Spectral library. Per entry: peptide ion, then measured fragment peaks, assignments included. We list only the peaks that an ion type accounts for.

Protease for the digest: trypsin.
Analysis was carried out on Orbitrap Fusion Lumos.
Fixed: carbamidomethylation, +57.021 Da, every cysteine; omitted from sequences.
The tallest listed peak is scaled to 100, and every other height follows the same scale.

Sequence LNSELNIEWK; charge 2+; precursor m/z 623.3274
- 129.10: 7.89% y(1)-H2O
- 130.09: 7.28% y(1)-NH3
- 147.11: 18.92% y(1)
- 159.09: 9.39% imm W
- 200.14: 20.01% a(2)
- 202.08: 10.90% internal NS
- 211.11: 37.04% b(2)-NH3
- 217.08: 9.76% internal SE
- 228.13: 67.82% b(2)
- 297.16: 7.35% b(3)-H2O
- 315.16: 17.97% b(3)
- 330.17: 5.02% internal SEL
- 331.12: 7.51% internal NSE
- 333.19: 74.41% y(2)
- 341.22: 7.66% internal LNI
- 357.18: 15.60% internal ELN
- 426.20: 7.84% b(4)-H2O
- 427.18: 18.51% b(4)-NH3
- 462.23: 33.69% y(3)
- 470.26: 7.13% internal ELNI
- 540.26: 5.93% b(5)-NH3
- 557.29: 7.19% b(5)
- 558.28: 5.73% y(9)-NH3 2+
- 575.32: 22.84% y(4)
- 671.34: 4.87% b(6)
- 672.34: 6.13% y(5)-NH3
- 689.36: 49.83% y(5)
- 785.41: 6.27% y(6)-NH3
- 802.44: 66.11% y(6)
- 931.49: 27.95% y(7)
- 1000.51: 5.00% y(8)-H2O
- 1018.52: 100.00% y(8)
- 1115.54: 14.92% y(9)-NH3
- 1132.56: 37.94% y(9)
Match confidence: confident

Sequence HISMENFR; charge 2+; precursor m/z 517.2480
- 110.07: 37.77% imm H
- 120.08: 4.11% imm F
- 158.09: 1.31% y(1)-NH3
- 175.12: 5.18% y(1)
- 223.15: 55.13% a(2)
- 251.15: 23.33% b(2)
- 348.12: 1.05% internal SME
- 419.20: 2.09% y(3)-NH3
- 436.23: 3.91% y(3)
- 508.25: 2.28% precursor-H2O 2+
- 565.27: 1.78% y(4)
- 696.31: 4.20% y(5)
- 765.33: 1.57% y(6)-H2O
- 783.34: 100.00% y(6)
- 896.43: 37.67% y(7)
- 1033.49: 16.64% precursor
Match confidence: confident

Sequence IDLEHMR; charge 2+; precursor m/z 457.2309
- 110.07: 5.83% imm H
- 158.09: 1.34% y(1)-NH3
- 175.12: 14.87% y(1)
- 201.12: 22.79% a(2)
- 215.14: 3.78% internal LE-CO
- 229.12: 19.59% b(2)
- 243.13: 3.17% internal LE
- 249.10: 1.63% internal EH-H2O
- 267.11: 2.54% internal EH
- 269.11: 1.74% internal HM
- 286.63: 2.61% y(4) 2+
- 289.13: 1.65% y(2)-NH3
- 306.16: 9.92% y(2)
- 380.19: 2.83% internal LEH
- 391.68: 1.53% y(6)-H2O 2+
- 426.19: 6.22% y(3)-NH3
- 443.22: 36.40% y(3)
- 495.22: 3.86% internal DLEH
- 511.23: 2.10% internal LEHM
- 554.25: 7.03% y(4)-H2O
- 572.26: 39.33% y(4)
- 667.33: 1.42% y(5)-H2O
- 668.32: 3.54% y(5)-NH3
- 685.34: 69.63% y(5)
- 782.36: 2.95% y(6)-H2O
- 783.34: 5.43% y(6)-NH3
- 800.37: 100.00% y(6)
Match confidence: confident

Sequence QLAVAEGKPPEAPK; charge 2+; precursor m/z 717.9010
- 101.07: 2.01% a(1)
- 129.10: 7.26% y(1)-H2O
- 143.12: 4.66% internal AV-CO
- 147.11: 3.94% y(1)
- 171.11: 3.21% internal AV
- 185.13: 1.57% internal LA
- 186.12: 4.35% internal GK
- 195.11: 2.32% internal PP
- 201.09: 1.88% internal AE
- 214.15: 26.76% a(2)
- 224.14: 7.29% b(2)-H2O
- 225.12: 3.87% b(2)-NH3
- 226.15: 3.48% y(2)-H2O
- 242.15: 23.50% b(2)
- 244.17: 20.04% y(2)
- 284.19: 2.55% internal LAV
- 295.18: 9.70% b(3)-H2O
- 296.16: 10.84% b(3)-NH3
- 313.19: 31.52% b(3)
- 315.20: 7.15% y(3)
- 324.15: 6.01% internal PPE
- 371.19: 1.49% internal AVAE
- 386.20: 1.58% internal AEGK
- 394.25: 6.04% b(4)-H2O
- 395.19: 10.72% internal PPEA
- 412.26: 4.32% b(4)
- 426.23: 1.56% y(4)-H2O
- 465.28: 2.30% b(5)-H2O
- 466.27: 6.09% b(5)-NH3
- 523.29: 2.27% y(5)-H2O
- 541.30: 7.66% y(5)
- 594.32: 3.19% b(6)-H2O
- 620.34: 5.36% y(6)-H2O
- 638.35: 100.00% y(6)
- 766.44: 4.03% y(7)
- 779.44: 2.57% b(8)-H2O
- 823.46: 24.35% y(8)
- 934.49: 3.48% y(9)-H2O
- 952.51: 21.11% y(9)
- 1023.54: 50.29% y(10)
- 1122.61: 21.12% y(11)
- 1173.61: 2.19% b(12)-H2O
- 1193.65: 29.35% y(12)
Match confidence: confident

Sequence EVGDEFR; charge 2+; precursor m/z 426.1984
- 102.05: 5.81% a(1)
- 120.08: 6.53% imm F
- 145.06: 3.83% internal GD-CO
- 158.09: 5.39% y(1)-NH3
- 173.06: 8.24% internal GD
- 175.12: 20.74% y(1)
- 201.12: 40.19% a(2)
- 211.11: 17.07% b(2)-H2O
- 229.12: 1.62% b(2)
- 245.08: 2.03% internal DE
- 258.14: 1.51% a(3)
- 268.13: 1.08% b(3)-H2O
- 274.63: 1.48% y(4)-H2O 2+
- 283.63: 1.03% y(4) 2+
- 302.10: 6.01% internal GDE
- 303.14: 1.09% y(5)-H2O 2+
- 305.16: 7.38% y(2)-NH3
- 322.19: 42.60% y(2)
- 383.15: 1.73% b(4)-H2O
- 433.22: 14.31% y(3)-H2O
- 451.23: 42.09% y(3)
- 548.25: 1.05% y(4)-H2O
- 566.25: 9.42% y(4)
- 605.27: 7.03% y(5)-H2O
- 606.25: 4.06% y(5)-NH3
- 623.28: 100.00% y(5)
- 722.35: 4.63% y(6)
Match confidence: confident